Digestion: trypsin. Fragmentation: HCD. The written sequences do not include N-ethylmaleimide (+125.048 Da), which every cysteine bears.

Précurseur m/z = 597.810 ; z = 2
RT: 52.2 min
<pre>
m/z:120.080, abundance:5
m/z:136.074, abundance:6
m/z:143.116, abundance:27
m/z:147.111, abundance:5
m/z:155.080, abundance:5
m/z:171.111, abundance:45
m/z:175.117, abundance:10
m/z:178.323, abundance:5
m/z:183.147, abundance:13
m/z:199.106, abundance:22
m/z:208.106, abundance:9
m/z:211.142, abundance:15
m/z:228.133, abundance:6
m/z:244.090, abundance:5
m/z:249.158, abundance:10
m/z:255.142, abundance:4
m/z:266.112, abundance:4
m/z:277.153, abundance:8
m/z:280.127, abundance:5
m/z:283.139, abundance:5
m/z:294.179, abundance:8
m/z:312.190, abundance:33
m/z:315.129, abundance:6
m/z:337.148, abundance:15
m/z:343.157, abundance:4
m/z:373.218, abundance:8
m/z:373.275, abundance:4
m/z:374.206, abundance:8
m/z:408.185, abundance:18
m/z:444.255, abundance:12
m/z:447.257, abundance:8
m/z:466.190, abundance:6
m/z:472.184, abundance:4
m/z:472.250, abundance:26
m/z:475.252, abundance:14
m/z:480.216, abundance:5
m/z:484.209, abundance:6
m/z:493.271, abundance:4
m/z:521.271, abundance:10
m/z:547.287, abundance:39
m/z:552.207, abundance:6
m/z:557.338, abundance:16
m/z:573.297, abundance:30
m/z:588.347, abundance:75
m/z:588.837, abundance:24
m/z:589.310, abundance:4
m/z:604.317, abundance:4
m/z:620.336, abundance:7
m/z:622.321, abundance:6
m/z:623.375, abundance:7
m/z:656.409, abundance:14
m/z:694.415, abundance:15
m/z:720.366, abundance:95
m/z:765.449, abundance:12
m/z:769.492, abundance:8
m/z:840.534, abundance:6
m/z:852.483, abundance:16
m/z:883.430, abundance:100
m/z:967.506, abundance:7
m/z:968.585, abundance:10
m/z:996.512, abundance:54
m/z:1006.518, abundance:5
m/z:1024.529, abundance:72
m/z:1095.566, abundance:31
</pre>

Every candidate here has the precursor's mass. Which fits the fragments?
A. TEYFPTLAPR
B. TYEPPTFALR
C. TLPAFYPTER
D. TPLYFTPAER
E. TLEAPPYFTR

D.

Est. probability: 99%
Interpreted peaks: 120.08 [imm. F]; 136.07 [imm. Y]; 171.11 [a2]; 175.12 [y1]; 183.15 [internal PL-CO]; 199.11 [b2]; 211.14 [internal PL]; 249.16 [internal LY-CO]; 277.15 [internal LY]; 294.18 [b3-H2O]; 312.19 [b3]; 374.21 [internal PLY]; 447.26 [a4]; 472.25 [y4]; 475.25 [b4]; 521.27 [internal PLYF]; 547.29 [y9^2]; 573.30 [y5]; 604.32 [b5-H2O]; 622.32 [b5]; 720.37 [y6]; 883.43 [y7]; 996.51 [y8]
Likely also present: VAGDSAASYLLK (2+), giving 147.11 [y1]; 228.13 [b3]; 343.16 [b4]; 623.38 [y5]; 694.42 [y6]; 765.45 [y7]; 852.48 [y8]; 967.51 [y9]; 1024.53 [y10]; 1095.57 [y11]